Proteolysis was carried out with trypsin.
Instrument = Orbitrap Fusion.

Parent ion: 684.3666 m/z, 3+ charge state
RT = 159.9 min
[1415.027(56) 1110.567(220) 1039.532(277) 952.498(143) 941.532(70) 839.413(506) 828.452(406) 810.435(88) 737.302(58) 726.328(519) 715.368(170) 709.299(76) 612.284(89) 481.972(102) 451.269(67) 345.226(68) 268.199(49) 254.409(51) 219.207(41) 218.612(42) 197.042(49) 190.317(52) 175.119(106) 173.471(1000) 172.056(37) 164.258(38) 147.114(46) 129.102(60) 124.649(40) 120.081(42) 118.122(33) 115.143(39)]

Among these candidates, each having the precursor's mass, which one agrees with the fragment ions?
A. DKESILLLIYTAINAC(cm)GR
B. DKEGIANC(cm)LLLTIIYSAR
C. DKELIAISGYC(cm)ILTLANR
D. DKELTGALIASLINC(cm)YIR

D = DKELTGALIASLINC(cm)YIR. Matched b and y ions stand at 1 for A, 1 for B, 1 for C and 11 for D.

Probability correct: 99%
Identified fragments: y5 = 726.328 | y6 = 839.413 | b8 = 828.452 | y8 = 1039.532 | y9 = 1110.567 | b7 = 715.368 | y7 = 952.498 | y1 = 175.119 | y4 = 612.284 | b8-H2O = 810.435 | y5-NH3 = 709.299 | b9 = 941.532 | y3 = 451.269